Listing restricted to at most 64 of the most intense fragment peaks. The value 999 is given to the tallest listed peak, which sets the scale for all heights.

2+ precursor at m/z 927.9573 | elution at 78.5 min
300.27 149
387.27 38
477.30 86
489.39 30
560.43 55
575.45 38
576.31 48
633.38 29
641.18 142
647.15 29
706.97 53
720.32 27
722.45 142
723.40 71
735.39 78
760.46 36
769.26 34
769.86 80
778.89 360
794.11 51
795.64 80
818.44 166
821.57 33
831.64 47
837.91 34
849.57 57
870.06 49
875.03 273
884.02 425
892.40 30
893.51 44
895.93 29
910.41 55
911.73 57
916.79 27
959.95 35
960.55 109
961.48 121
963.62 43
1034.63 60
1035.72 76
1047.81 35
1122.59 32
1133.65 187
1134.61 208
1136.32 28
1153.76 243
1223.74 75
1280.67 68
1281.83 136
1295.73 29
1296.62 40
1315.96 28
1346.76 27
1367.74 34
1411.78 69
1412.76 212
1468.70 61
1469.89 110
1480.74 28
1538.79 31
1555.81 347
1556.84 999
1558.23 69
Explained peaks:
300.27	y3
387.27	y4
575.45	y6
722.45	y7
821.57	y8
892.40	y9
1295.73	y13
489.39	b2
560.43	b3
963.62	b7
1034.63	b8
1133.65	b9
1280.67	b10
1411.78	b11
1468.70	b12
1555.81	b13
760.46	b5-NH3
1538.79	b13-NH3
723.40	y7 M+1
Assignment: (tmtpro)-AIAC(cam)GADAVM(ox)MGSPLA
Assignment confidence: confident, 98%
Mods: a TMTpro tag on the N-terminus, carbamidomethylation on C4 and oxidation on M10 | Formula: C71[13C]7H132N18[15N]2O25S3 | Monoisotopic mass: 1853.9010 Da | Mass error: -0.5 ppm | Bonds covered: 9 of 15 | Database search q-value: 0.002 | Organism: Streptomyces venezuelae | Neutral mass: 1853.900 Da | Specificity: one end was not made by the enzyme

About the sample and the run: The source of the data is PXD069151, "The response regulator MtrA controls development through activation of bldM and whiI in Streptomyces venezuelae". The biological material was derived from Streptomyces venezuelae. The study asks how the response regulator MtrA controls development in Streptomyces venezuelae, whose deletion mutant is bald on R2YE but sporulates on MYM agar. Wild-type and mtrA deletion strains were grown on MYM or R2YE (without glucose) agar and compared by TMT-multiplexed proteomics. Mycelium from 5-day agar colonies lysed (SDS, French press, boiling), methanol/chloroform precipitated, trypsin digested, TMT16plex (12 channels) labelled, pooled, high-pH reversed-phase fractionated, analysed on Orbitrap Eclipse with RTS. Proteolysis was carried out with trypsin. Instrument = Orbitrap Eclipse; fragmentation = CID. Fragment m/z values are accurate only to about 0.5.